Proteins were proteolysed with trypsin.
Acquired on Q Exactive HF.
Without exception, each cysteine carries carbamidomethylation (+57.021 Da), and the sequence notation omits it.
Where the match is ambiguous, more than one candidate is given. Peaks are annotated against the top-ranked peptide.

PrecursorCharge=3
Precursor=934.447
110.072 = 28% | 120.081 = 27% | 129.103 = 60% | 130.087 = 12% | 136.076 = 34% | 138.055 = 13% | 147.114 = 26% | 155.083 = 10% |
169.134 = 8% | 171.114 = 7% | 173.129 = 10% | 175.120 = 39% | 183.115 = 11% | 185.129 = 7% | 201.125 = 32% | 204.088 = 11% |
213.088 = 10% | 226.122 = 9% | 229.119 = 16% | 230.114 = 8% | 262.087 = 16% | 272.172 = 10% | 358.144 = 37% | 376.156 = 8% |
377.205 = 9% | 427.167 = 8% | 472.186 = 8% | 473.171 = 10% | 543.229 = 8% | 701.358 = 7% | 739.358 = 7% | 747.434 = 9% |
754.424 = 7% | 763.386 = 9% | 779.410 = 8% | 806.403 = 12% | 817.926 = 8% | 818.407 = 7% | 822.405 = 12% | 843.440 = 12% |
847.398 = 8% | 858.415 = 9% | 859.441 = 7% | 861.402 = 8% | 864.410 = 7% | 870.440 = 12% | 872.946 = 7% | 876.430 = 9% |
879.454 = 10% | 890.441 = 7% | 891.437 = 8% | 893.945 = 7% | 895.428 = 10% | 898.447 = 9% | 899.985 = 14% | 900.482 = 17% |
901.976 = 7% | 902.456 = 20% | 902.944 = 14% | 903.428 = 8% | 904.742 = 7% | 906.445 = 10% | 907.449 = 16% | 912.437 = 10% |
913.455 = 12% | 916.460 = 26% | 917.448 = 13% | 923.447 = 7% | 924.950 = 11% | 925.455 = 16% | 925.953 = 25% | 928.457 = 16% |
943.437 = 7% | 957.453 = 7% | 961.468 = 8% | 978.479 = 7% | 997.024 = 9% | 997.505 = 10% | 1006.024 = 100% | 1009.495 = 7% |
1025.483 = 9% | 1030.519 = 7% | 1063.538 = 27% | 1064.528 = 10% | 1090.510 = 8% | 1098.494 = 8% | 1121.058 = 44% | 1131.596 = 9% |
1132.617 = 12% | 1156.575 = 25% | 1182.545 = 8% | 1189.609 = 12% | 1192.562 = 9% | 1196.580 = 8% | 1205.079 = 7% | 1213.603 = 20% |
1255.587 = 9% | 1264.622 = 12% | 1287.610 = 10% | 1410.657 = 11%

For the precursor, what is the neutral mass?
(m/z − 1.00728) × 3 = 2800.319 Da.

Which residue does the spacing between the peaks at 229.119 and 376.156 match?
gap=147.037; residue=methionine (M) with oxidation; residue mass=147.035

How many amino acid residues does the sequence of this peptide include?
The peptide is 24 residues long.

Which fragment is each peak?
y1-H2O = 129.103, y1-NH3 = 130.087, y1 = 147.114, a2 = 201.125, b2 = 229.119, b3-H2O = 358.144, b3 = 376.156, y3 = 377.205, b4-H2O = 472.186, b4-NH3 = 473.171, b5-H2O = 543.229, y12^2 = 701.358, y6 = 747.434, y13^2 = 779.410, y14^2 = 843.440, y22^3 = 858.415, y23^3 = 891.437, y15^2 = 899.985, y15^2+i = 900.482, precursor-H2O^3 = 928.457, y17-H2O^2 = 997.024, y17-NH3^2 = 997.505, y17^2 = 1006.024, y18^2 = 1063.538, y19^2 = 1121.058, y20^2 = 1156.575, y21-NH3^2 = 1205.079, y21^2 = 1213.603, y11-NH3 = 1287.610

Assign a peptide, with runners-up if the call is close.
1. EVM[Oxidation]NADDPDLQRPDEEAIKEITEK: 99%